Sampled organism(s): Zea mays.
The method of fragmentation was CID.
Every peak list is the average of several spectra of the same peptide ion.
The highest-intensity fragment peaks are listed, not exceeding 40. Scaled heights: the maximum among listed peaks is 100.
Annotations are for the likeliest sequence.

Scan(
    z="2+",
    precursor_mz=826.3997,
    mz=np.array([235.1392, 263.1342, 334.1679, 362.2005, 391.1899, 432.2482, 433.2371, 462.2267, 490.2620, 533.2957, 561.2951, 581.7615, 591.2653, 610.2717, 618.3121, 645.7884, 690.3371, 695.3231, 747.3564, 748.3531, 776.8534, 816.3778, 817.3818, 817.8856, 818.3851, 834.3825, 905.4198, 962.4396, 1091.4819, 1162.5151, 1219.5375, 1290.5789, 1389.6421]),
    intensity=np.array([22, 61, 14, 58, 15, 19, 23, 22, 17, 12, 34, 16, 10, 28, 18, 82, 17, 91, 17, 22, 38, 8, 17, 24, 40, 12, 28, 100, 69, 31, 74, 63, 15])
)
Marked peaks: y9 = 962.44, y14²⁺ = 695.32, y13²⁺ = 645.79, y12 = 1219.54, y10 = 1091.48, y13 = 1290.58, b2 = 263.13, b3 = 362.20, y7 = 818.39, y15²⁺ = 776.85, b6 = 561.30, y11 = 1162.52, y12²⁺ = 610.27, b10 = 905.42, precursor-NH3²⁺ = 817.89, b4 = 433.24, a2 = 235.14, y3 = 432.25, y5 = 618.31, b5 = 490.26, b7 = 690.34, b8 = 747.36, precursor-H2O²⁺ = 817.38, y11²⁺ = 581.76, y14 = 1389.64, int(YVAG) = 391.19, int(YVA) = 334.17, b9 = 834.38, a6 = 533.30, b9-H2O = 816.38
ID: VYVAGAEGSAEADKER [99%]
Monoisotopic mass: 1650.7849 Da | Intensity explained: 95% | Residues whose order the peaks leave open: A12-D13, K14-R16